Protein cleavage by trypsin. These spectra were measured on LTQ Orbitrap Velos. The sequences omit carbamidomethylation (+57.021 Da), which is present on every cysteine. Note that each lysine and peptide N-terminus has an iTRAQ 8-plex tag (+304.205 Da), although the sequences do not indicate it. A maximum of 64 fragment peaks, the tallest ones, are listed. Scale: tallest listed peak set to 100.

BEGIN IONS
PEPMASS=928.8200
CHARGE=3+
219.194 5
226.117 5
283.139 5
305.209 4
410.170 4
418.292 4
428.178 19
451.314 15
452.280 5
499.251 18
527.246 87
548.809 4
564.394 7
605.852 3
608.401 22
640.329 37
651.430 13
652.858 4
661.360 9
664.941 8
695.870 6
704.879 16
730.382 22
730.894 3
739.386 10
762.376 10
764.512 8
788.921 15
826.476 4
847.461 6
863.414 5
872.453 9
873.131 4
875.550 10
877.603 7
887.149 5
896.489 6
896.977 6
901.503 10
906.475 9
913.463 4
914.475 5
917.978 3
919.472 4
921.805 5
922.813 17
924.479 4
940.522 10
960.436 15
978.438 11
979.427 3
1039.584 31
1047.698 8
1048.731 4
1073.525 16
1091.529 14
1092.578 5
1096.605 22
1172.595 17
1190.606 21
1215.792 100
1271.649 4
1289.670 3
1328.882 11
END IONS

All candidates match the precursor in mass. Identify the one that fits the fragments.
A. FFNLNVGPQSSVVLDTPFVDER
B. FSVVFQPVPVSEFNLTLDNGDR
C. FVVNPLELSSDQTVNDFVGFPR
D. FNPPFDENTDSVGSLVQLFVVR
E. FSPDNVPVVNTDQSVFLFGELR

Final answer: A, FFNLNVGPQSSVVLDTPFVDER. The matched b and y ions number 11 for A, 1 for B, 2 for C, 1 for D and 1 for E.

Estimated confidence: confident, 99%
Fragment assignments: y6 762.38, y7 863.41, y8 978.44, y9 1091.53, y10 1190.61, y11 1289.67, b1 452.28, b4 826.48, b5 940.52, b6 1039.58, b7 1096.61, y8-H2O 960.44, y9-H2O 1073.53, y10-H2O 1172.60, y11-H2O 1271.65, precursor-H2O^3+ 922.81, int. GPQ 283.14, int. PQSSV 499.25, intact tag 305.21